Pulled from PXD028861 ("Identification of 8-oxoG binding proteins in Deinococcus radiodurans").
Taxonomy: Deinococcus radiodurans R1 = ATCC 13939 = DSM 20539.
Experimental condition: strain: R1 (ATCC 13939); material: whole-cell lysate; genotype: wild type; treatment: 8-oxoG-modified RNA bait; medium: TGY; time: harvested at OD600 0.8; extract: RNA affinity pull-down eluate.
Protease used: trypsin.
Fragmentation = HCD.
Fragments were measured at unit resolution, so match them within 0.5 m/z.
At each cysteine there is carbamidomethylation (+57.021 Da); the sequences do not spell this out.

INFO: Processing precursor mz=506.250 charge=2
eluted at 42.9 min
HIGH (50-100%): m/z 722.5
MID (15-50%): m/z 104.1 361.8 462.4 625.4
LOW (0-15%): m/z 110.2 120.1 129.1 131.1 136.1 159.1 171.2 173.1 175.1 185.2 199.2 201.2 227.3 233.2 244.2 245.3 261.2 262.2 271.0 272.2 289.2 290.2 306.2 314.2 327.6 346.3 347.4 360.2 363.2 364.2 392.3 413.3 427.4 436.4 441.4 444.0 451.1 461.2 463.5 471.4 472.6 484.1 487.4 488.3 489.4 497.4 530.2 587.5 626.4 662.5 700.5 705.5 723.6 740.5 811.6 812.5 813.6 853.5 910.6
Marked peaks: 175.1 is y1+ +R, 363.2 is y3+ +TS, 462.4 is y4+ +V, 625.4 is y5+ +Y, 722.5 is y6+ +P, 361.8 is y6++, 853.5 is y7+ +M, 910.6 is y8+ +G, 159.1 is b2+ +TG, 290.2 is b3+ +M, 245.3 is y2-NH3+, 346.3 is y3-NH3+, 705.5 is y6-NH3+, 272.2 is b3-H2O+, 131.1 is a2+, 104.1 is M immonium, 136.1 is Y immonium, 364.2 is y3+ M+1, 463.5 is y4+ M+1, 626.4 is y5+ M+1, 723.6 is y6+ M+1
Assignment: TGMPYVTSR (99%)
Modified residues: none
Theoretical neutral mass: 1010.4855 Da
Share of listed intensity explained: 67%
Cleavages seen: 7 of 8
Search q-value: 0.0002
Protein: Small ribosomal subunit protein uS2 (rpsB, Q9RU79)
Position in protein: 87-95
Neutral mass: 1010.485 Da
Order not shown by the fragments: T7-S8